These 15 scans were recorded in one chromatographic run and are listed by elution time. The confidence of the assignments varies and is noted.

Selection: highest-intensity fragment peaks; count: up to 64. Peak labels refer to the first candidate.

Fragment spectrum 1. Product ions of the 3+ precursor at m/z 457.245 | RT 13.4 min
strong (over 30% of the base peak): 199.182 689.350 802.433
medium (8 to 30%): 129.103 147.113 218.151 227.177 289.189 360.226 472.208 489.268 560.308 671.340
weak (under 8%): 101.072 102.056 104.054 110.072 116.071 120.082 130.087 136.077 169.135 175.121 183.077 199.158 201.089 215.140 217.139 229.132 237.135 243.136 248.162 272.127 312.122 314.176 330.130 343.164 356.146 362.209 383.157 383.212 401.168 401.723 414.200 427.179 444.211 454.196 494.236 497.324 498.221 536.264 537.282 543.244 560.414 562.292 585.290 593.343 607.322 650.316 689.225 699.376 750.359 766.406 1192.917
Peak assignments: [(101.07, "imm. Q"), (102.06, "imm. E"), (110.07, "imm. H"), (116.07, "y2-NH3++"), (129.10, "y1-H2O"), (130.09, "y1-NH3"), (147.11, "y1"), (237.14, "b2"), (248.16, "y2"), (362.21, "y3"), (494.24, "b4"), (536.26, "y5"), (607.32, "b5"), (650.32, "y6")]
What it could be: {"HVEQLLNSSNTK": "90%"}
Elemental formula: C57H96N18O21
Intensity explained: 12%
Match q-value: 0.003
Observed mass: 1368.713 Da

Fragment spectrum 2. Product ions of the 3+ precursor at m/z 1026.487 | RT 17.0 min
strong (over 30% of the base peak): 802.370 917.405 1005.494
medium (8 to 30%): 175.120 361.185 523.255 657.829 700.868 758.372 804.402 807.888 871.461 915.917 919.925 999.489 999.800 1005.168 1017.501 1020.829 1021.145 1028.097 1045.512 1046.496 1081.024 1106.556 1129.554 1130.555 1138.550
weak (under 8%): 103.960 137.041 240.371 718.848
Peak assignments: [(175.12, "y1"), (361.19, "y3"), (523.26, "y9++"), (758.37, "b6"), (802.37, "y7"), (807.89, "b14++"), (871.46, "b7"), (915.92, "b16-H2O++"), (917.41, "y8"), (1020.83, "p-NH3+++"), (1045.51, "y9"), (1081.02, "b19++"), (1129.55, "b20-H2O++"), (1138.55, "b20++")]
What it could be: {"HRTPHEIQEANSVDM[Oxidation]SALKDPQTDADR": "90%"}
Elemental formula: C125H201N41O48S
Intensity explained: 51%
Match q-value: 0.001
Observed mass: 3076.439 Da

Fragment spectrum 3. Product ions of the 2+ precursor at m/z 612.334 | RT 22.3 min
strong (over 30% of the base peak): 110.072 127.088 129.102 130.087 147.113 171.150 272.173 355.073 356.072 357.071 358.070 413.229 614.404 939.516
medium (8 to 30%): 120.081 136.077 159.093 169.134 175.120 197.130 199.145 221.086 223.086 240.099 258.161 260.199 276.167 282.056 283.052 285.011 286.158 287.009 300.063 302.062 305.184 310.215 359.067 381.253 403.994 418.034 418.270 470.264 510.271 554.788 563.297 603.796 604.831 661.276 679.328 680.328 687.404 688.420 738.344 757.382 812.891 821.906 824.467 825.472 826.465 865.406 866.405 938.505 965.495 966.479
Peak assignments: [(110.07, "imm. H"), (129.10, "y1-H2O"), (130.09, "y1-NH3"), (147.11, "y1"), (159.09, "imm. W"), (258.16, "a2"), (260.20, "y2"), (286.16, "b2"), (687.40, "y6"), (824.47, "y7"), (865.41, "b7"), (938.51, "y8")]
What it could be: {"VWNHAEQVLK": "99%"}
Elemental formula: C56H86N16O15
Intensity explained: 22%
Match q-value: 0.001
Observed mass: 1222.653 Da

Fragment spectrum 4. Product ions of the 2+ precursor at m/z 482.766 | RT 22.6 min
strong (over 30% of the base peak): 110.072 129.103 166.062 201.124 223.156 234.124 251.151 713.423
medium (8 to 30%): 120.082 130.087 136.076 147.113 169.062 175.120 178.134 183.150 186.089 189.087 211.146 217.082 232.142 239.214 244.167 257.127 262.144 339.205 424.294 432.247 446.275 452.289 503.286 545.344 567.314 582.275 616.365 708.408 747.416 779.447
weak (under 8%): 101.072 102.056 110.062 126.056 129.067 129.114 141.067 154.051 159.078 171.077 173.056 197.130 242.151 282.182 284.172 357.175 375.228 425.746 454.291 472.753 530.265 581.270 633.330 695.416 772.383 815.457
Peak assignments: [(101.07, "imm. Q"), (129.11, "imm. R"), (136.08, "imm. Y"), (169.06, "b2-NH3"), (175.12, "y1"), (186.09, "b2"), (257.13, "b3"), (446.28, "y4"), (545.34, "y5"), (708.41, "y6"), (779.45, "y7")]
What it could be: {"GQAYVALSR": "90%"}
Elemental formula: C42H69N13O13
Intensity explained: 12%
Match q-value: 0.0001
Observed mass: 963.517 Da
Another precursor seems to contribute: LHPLAGLDK (2+, m/z 482.29): y1 147.11, b2 251.15, y2 262.14, y3 375.23, y4 432.25, y5 503.29, y7 713.42

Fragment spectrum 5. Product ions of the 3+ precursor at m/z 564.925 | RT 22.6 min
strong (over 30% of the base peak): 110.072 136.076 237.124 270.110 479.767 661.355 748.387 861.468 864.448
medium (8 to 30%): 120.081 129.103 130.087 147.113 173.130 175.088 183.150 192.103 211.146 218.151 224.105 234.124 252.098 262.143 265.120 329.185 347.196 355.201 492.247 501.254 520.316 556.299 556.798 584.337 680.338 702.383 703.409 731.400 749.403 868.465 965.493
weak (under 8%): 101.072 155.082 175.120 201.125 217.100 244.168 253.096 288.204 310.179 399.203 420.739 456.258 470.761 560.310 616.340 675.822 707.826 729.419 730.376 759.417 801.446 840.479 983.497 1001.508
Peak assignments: [(101.07, "imm. Q"), (110.07, "imm. H"), (120.08, "imm. F"), (129.10, "y1-H2O"), (130.09, "y1-NH3"), (147.11, "y1"), (234.12, "a2"), (680.34, "y6"), (729.42, "y7-CH4SO")]
What it could be: {"NFQEDEHIGEVM[Oxidation]TK": "60%"}
Observed mass: 1691.753 Da
Another precursor seems to contribute: DGPLSTNVEAK (2+, m/z 565.79): y2 218.15, b3 270.11, y3 347.20, y6 661.36, y7 748.39, y8 861.47

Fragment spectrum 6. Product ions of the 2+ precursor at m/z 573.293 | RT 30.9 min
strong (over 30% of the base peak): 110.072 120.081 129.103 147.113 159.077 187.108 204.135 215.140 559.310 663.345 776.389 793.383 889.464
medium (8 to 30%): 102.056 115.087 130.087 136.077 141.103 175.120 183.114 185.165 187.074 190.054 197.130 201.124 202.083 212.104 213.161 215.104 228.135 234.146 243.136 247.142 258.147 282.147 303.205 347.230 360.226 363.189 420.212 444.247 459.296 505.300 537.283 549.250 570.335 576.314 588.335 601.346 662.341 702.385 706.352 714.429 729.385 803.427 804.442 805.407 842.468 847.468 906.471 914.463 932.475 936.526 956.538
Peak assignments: [(175.12, "y1"), (190.05, "b1"), (601.35, "y5"), (714.43, "y6"), (956.54, "y8")]
What it could be: {"[Acetyl]-M[Oxidation]NQILNAQR": "90%"}
Elemental formula: C46H80N16O16S
Intensity explained: 5%
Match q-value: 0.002
Observed mass: 1144.571 Da

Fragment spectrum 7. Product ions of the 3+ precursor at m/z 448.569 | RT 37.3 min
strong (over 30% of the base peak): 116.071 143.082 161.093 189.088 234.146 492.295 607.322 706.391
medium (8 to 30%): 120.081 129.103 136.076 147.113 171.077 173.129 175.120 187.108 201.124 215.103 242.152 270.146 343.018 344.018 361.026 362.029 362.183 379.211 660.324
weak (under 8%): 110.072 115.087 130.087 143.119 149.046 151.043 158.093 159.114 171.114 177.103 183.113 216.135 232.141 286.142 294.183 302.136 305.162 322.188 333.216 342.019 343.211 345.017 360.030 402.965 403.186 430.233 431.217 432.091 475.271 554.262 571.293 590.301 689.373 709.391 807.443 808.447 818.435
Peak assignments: [(120.08, "imm. F"), (129.10, "y1-H2O"), (130.09, "y1-NH3"), (136.08, "imm. Y"), (147.11, "y1"), (294.18, "y2"), (554.26, "y4-NH3"), (571.29, "y4"), (660.32, "b6")]
What it could be: {"KLTSDDLNYFK": "90%"}
Elemental formula: C61H94N14O20
Intensity explained: 11%
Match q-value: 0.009
Observed mass: 1342.685 Da

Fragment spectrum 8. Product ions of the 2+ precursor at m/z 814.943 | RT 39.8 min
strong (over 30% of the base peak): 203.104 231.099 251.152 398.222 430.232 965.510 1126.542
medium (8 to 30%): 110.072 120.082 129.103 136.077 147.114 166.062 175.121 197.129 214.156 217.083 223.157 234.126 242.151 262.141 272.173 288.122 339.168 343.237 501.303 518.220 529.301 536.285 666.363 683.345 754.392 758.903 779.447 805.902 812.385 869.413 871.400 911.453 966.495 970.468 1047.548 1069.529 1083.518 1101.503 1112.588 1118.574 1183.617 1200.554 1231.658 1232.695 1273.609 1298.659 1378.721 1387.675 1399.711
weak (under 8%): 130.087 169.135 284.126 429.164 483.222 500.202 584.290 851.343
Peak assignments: [(110.07, "imm. H"), (120.08, "imm. F"), (129.10, "y1-H2O"), (130.09, "y1-NH3"), (147.11, "y1"), (223.16, "a2"), (251.15, "b2"), (343.24, "y3"), (398.22, "b3"), (501.30, "y5"), (683.35, "b14-H2O++"), (1047.55, "y11"), (1118.57, "y12"), (1231.66, "y13"), (1378.72, "y14")]
What it could be: {"LHFLASSGDSISAPVK": "90%"}
Elemental formula: C73H117N19O23
Intensity explained: 28%
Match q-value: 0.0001
Observed mass: 1627.871 Da

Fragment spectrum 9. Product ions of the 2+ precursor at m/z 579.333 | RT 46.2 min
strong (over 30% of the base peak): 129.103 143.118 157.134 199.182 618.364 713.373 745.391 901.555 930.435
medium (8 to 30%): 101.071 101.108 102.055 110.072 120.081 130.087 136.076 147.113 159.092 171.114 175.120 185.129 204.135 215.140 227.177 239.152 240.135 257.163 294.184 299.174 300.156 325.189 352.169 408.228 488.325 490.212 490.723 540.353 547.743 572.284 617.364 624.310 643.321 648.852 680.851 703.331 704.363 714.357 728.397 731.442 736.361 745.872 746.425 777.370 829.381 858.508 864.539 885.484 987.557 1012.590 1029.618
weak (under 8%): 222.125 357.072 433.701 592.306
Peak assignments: [(101.07, "imm. Q"), (102.06, "imm. E"), (143.12, "a2"), (171.11, "b2"), (175.12, "y1"), (257.16, "y2-NH3"), (300.16, "b3"), (488.33, "y4"), (617.36, "y5"), (728.40, "y6-NH3"), (858.51, "y7"), (987.56, "y8")]
What it could be: {"GLEIQETLVR": "90%"}
Elemental formula: C50H88N14O17
Intensity explained: 15%
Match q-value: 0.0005
Observed mass: 1156.651 Da
Another precursor seems to contribute: KQGLLPLNFK (2+, m/z 579.36): y1 147.11, y2 294.18, y3 408.23, b5 540.35, y5 618.36, b8 864.54, y8 901.56, y9 1029.62

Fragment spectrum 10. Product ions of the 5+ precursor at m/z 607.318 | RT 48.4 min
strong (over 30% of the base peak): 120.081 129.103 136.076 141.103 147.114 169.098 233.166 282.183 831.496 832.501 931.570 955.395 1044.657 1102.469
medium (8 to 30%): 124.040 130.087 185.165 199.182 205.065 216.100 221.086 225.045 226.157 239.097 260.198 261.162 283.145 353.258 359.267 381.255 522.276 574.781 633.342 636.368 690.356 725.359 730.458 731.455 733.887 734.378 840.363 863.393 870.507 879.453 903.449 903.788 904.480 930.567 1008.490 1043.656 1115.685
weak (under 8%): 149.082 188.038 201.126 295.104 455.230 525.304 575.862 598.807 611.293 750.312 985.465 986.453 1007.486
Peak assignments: [(129.10, "y1-H2O"), (130.09, "y1-NH3"), (136.08, "imm. Y"), (147.11, "y1"), (260.20, "y2"), (525.30, "y8++"), (633.34, "y10++"), (690.36, "y11++"), (725.36, "y12-NH3++"), (733.89, "y12++"), (903.45, "y23+++"), (903.79, "y23+++ isotope")]
What it could be: {"VPKPLEDLKNEDSTSNSEDRIELYLK": "90%"}
Elemental formula: C131H214N34O48
Intensity explained: 17%
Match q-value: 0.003
Observed mass: 3031.554 Da
Another precursor seems to contribute: IFDDNSYWR (2+, m/z 608.28): b2 261.16, y4 611.29, y6 840.36, y7 955.40, y8 1102.47

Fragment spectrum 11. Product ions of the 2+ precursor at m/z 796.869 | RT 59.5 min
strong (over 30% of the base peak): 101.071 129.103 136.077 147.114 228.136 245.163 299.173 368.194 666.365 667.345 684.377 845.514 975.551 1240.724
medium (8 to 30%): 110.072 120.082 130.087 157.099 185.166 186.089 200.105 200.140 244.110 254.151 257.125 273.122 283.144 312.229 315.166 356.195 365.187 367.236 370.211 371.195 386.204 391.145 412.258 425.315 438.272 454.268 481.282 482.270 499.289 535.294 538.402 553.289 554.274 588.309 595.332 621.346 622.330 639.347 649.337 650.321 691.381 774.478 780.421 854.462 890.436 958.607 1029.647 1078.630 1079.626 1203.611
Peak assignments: [(129.10, "y1-H2O"), (130.09, "y1-NH3"), (136.08, "imm. Y"), (147.11, "y1"), (244.11, "b2"), (365.19, "y3"), (391.15, "b3"), (535.29, "y5"), (691.38, "y7")]
What it could be: {"GWM[Oxidation]YNAYGVVASMK": "90%"}
Elemental formula: C72H105N17O20S2
Intensity explained: 15%
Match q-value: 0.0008
Observed mass: 1591.723 Da

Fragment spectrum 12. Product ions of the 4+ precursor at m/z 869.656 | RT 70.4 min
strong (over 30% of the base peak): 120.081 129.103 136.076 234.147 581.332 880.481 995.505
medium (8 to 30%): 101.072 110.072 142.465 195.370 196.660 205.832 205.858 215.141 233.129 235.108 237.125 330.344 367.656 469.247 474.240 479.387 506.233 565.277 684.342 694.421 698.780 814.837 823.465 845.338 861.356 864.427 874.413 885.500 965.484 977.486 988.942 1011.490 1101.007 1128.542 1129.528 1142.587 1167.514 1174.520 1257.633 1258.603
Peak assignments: [(101.07, "imm. Q"), (120.08, "imm. F"), (129.10, "y1-H2O"), (136.08, "imm. Y"), (233.13, "a2"), (234.15, "y2"), (235.11, "int(SF)"), (474.24, "b8-H2O++"), (581.33, "y5"), (684.34, "y12-H2O++"), (694.42, "y6"), (823.47, "y7"), (864.43, "b7"), (880.48, "y8"), (965.48, "b8"), (977.49, "y9-H2O"), (995.51, "y9"), (1101.01, "y19++"), (1128.54, "b9"), (1142.59, "y10"), (1167.51, "b19++"), (1174.52, "y20++"), (1258.60, "b10-NH3")]
What it could be: {"YPDKFNVTYFVDDKQDDQDFDGEISFISK": "90%"}
Elemental formula: C158H223N35O54
Intensity explained: 69%
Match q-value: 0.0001
Observed mass: 3474.595 Da

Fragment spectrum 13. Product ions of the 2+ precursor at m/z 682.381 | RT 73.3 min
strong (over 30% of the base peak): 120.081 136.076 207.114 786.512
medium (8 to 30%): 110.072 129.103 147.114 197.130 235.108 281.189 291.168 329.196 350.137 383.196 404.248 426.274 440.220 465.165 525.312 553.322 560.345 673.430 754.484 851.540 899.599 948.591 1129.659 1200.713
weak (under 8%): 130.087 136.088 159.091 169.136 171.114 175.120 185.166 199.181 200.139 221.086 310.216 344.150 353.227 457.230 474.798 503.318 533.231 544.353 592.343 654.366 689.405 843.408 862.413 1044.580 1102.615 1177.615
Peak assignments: [(129.10, "y1-H2O"), (130.09, "y1-NH3"), (136.08, "imm. Y"), (147.11, "y1"), (171.11, "int(IG)"), (207.11, "a2"), (235.11, "b2"), (291.17, "y3"), (344.15, "int(DDI)"), (350.14, "b3"), (404.25, "y4"), (457.23, "int(DDIL)"), (465.17, "b4"), (503.32, "y5"), (560.35, "y6"), (592.34, "y12-NH3++"), (673.43, "y7"), (786.51, "y8"), (899.60, "y9"), (1129.66, "y11")]
What it could be: {"YADDILIGVLGSK": "99%"}
Elemental formula: C62H102N14O20
Intensity explained: 57%
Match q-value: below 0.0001
Observed mass: 1362.747 Da

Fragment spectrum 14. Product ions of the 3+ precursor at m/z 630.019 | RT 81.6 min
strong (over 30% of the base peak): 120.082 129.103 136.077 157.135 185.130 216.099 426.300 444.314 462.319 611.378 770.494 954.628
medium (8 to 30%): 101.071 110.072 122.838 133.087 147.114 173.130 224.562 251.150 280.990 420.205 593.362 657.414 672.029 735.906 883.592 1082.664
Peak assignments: [(101.07, "imm. Q"), (110.07, "imm. H"), (120.08, "imm. F"), (129.10, "y1-H2O"), (136.08, "imm. Y"), (147.11, "y1"), (157.14, "a2"), (185.13, "b2"), (216.10, "int(SQ)"), (657.41, "y5"), (735.91, "y12-H2O++"), (770.49, "y6"), (883.59, "y7"), (954.63, "y8"), (1082.66, "y9")]
What it could be: {"ALSQENYQAIIIHLFK": "90%"}
Elemental formula: C88H138N22O24
Intensity explained: 60%
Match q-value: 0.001
Observed mass: 1887.035 Da

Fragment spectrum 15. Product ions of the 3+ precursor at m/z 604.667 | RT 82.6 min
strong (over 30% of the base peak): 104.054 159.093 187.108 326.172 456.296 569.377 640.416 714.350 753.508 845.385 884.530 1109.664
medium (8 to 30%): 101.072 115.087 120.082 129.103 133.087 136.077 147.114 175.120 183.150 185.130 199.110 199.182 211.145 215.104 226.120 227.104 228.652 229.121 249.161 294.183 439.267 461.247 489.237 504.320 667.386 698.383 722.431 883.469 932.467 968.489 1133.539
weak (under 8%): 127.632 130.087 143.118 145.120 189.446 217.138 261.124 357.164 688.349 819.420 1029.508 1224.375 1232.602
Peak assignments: [(101.07, "imm. Q"), (104.05, "imm. M"), (136.08, "imm. Y"), (175.12, "y1"), (183.15, "int(LP-CO)"), (185.13, "int(LA)"), (187.11, "a2"), (199.11, "int(PE-CO)"), (211.15, "int(LP)"), (215.10, "b2"), (226.12, "int(PQ)"), (227.10, "int(PE)"), (228.65, "y4++"), (229.12, "int(EV)"), (261.12, "int(YP)"), (326.17, "int(VPE)"), (357.16, "int(PQM)"), (439.27, "y4-NH3"), (456.30, "y4"), (489.24, "int(PEVY)"), (569.38, "y5"), (640.42, "y6"), (714.35, "int(PEVYPQ)"), (753.51, "y7"), (884.53, "y8"), (1109.66, "y10")]
What it could be: {"DVPEVYPQMLALPIAR": "99%"}
Elemental formula: C83H134N20O23S
Intensity explained: 65%
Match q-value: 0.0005
Observed mass: 1810.979 Da

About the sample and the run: The sample is from Saccharomyces cerevisiae. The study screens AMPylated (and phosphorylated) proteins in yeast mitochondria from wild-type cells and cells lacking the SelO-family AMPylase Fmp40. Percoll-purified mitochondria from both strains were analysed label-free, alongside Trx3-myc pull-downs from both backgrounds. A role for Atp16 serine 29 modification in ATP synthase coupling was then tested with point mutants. The peptides come from proteins digested with trypsin. The peptide ions were fragmented by HCD.